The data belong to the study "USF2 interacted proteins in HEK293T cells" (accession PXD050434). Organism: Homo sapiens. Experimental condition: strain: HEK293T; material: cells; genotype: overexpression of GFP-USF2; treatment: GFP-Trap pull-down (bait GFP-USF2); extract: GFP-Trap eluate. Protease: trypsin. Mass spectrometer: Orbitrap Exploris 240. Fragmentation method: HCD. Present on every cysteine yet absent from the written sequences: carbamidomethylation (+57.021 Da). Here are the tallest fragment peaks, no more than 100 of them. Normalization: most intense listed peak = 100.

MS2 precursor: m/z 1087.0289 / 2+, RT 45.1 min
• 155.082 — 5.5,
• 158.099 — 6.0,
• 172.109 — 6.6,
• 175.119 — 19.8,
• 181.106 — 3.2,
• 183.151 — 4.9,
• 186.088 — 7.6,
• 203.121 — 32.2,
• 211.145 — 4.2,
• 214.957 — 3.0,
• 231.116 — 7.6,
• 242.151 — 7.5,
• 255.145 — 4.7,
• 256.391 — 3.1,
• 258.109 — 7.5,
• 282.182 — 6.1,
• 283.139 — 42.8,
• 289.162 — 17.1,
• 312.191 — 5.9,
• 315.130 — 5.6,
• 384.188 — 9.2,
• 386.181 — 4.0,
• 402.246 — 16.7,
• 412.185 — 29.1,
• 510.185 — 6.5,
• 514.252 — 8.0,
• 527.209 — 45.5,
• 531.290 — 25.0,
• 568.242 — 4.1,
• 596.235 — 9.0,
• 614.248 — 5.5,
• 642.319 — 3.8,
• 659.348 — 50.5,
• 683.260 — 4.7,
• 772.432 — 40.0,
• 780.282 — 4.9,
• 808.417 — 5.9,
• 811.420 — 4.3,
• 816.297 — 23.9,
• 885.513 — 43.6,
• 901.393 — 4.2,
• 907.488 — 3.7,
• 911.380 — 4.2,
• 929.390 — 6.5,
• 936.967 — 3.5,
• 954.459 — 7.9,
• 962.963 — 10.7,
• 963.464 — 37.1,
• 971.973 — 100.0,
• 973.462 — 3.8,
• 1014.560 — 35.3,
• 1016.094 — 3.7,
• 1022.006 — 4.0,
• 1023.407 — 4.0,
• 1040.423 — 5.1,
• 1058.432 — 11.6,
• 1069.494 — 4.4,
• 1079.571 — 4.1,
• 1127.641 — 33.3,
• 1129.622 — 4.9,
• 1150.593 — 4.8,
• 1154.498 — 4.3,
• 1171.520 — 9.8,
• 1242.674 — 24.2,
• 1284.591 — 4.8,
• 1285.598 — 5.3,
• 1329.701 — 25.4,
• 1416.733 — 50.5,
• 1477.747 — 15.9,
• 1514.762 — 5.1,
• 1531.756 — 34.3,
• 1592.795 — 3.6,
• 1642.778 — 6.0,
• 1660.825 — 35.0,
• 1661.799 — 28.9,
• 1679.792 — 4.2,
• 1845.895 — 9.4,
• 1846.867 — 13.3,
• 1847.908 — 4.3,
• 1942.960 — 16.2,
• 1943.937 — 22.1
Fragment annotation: 175.12 y1+ +R; 289.16 y2+ +N; 402.25 y3+ +L; 531.29 y4+ +E; 659.35 y5+ +Q; 772.43 y6+ +L; 885.51 y7+ +L; 1014.56 y8+ +E; 1127.64 y9+ +L; 1242.67 y10+ +D; 1329.70 y11+ +S; 1416.73 y12+ +S; 1531.76 y13+ +D; 1660.83 y14+ +E; 1845.90 y16+ +GQ; 1942.96 y17+ +P; 971.97 y17++; 231.12 b2+ +MV; 1642.78 b15+; 642.32 y5-NH3+; 962.96 y17-H2O++; 963.46 y17-NH3++; 203.12 a2+; 155.08 internal PG; 186.09 internal GQ; 242.15 internal LQ; 258.11 internal QE; 283.14 internal PGQ; 315.13 internal GQE; 412.19 internal PGQE; 527.21 internal PGQED
Interpretation: MVPGQEDSSDLELLQELNR
P(correct): 99%
Alternatives: none
Modifications: none
Intensity explained: 71%
Cleavages seen: 16 of 18
Organism: Homo sapiens
Precursor neutral mass: 2172.043 Da